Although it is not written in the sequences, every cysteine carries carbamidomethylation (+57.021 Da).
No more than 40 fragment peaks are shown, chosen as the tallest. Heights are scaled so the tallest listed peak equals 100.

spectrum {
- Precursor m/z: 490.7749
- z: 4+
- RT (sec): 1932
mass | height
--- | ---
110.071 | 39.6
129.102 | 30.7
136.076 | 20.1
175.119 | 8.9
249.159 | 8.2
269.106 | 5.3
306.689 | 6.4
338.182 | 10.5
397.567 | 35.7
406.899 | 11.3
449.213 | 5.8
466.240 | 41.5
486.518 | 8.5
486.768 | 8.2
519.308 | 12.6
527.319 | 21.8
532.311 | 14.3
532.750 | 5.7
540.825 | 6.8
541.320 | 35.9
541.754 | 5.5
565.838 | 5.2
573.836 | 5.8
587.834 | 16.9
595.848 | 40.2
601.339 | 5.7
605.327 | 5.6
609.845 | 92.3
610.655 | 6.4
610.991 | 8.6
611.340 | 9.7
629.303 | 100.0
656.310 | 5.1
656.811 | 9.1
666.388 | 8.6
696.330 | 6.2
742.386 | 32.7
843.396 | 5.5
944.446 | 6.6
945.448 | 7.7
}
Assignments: 175.119 y_1 | 338.182 y_2 | 466.240 y_3 | 629.303 y_4 | 742.386 y_5 | 306.689 b_4^2 | 541.320 b_9^2 | 609.845 b_10^2 | 406.899 b_10^3 | 666.388 b_11^2 | 449.213 y_3-NH3 | 532.311 b_9-H2O^2 | 486.518 precursor-NH3^4 | 110.071 Imm-H | 136.076 Imm-Y | 486.768 precursor-NH3^4+i
Peptide matches:
1. LWRRPITGTHLYQYR (prob. 90%)
Modifications: none
Bond coverage: 7 of 14
Protein's organism: Homo sapiens

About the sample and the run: Organism of origin: Homo sapiens. Cleaved with trypsin. Peptides were fragmented with HCD.